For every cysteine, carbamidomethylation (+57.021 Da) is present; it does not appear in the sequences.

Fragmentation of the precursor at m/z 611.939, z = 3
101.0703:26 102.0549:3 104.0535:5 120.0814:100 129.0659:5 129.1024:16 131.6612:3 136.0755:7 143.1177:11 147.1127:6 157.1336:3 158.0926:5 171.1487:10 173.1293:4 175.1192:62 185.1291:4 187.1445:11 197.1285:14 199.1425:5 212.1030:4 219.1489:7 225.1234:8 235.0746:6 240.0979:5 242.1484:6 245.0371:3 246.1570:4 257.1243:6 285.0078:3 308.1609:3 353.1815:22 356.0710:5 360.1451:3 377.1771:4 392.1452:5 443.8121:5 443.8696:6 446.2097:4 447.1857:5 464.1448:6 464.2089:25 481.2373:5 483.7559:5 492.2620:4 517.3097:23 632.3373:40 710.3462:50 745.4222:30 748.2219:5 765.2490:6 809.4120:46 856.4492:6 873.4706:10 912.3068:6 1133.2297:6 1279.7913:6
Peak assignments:
y1 +R: 175.12
y3 +SD: 377.18
y4 +S: 464.21
y6 +VF: 710.35
y7 +V: 809.41
b2 +M[+15.9949]S: 235.07
b4 +ND: 464.14
b8: 912.31
y1-NH3: 158.09
y4-NH3: 447.19
internal VV-CO: 171.15
internal VV: 199.14
internal DEF: 392.15
imm E: 102.05
imm M: 104.05
imm F: 120.08
ID: M[+15.9949]SNDGDEFIVVFSSDR
Confidence in the match: 99%
Modifications: oxidation on M1 | Chemical formula: C77H116N20O30S | Stretches of unproven order: M1-S2, N3-D4, G5-F8, V11-F12, S14-D15

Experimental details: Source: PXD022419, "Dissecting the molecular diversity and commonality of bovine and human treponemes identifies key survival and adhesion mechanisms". Sample details: material: cell pellet. Digestion enzyme: trypsin. Data were collected on Q Exactive.